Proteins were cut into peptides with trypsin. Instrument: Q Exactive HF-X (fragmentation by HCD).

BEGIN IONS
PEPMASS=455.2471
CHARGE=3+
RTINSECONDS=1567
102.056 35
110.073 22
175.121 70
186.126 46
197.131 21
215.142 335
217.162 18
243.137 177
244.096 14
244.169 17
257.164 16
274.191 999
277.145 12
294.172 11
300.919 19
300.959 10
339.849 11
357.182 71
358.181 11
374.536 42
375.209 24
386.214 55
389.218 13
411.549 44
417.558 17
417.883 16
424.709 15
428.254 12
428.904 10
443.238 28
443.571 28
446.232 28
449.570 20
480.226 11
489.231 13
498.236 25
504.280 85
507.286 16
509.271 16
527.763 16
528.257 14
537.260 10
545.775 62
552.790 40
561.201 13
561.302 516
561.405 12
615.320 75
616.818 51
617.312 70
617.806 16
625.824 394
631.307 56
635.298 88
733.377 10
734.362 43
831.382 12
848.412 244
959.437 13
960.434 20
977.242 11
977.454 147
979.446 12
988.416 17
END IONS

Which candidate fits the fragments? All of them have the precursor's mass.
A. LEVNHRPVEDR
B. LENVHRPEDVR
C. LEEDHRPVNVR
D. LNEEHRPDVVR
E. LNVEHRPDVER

Select B (LENVHRPEDVR). b and y ions that find a matching peak: 7 for A, 12 for B, 6 for C, 6 for D and 5 for E.

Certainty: confident, 99%
Assignments:
* 102.06 = immonium E
* 110.07 = immonium H
* 175.12 = y1
* 215.14 = a2
* 243.14 = b2
* 244.10 = int EN
* 257.16 = y2-NH3
* 274.19 = y2
* 294.17 = int HR
* 357.18 = b3
* 374.54 = y9+++
* 375.21 = b6++
* 386.21 = y6++
* 389.22 = y3
* 446.23 = y7-NH3++
* 449.57 = parent-NH3+++
* 480.23 = int ENVH
* 498.24 = int RPED
* 504.28 = y8++
* 507.29 = int NVHR
* 537.26 = b9-NH3++
* 545.78 = b9++
* 552.79 = y9-NH3++
* 561.30 = y9++
* 615.32 = y5
* 616.82 = y10-H2O++
* 617.31 = y10-NH3++
* 625.82 = y10++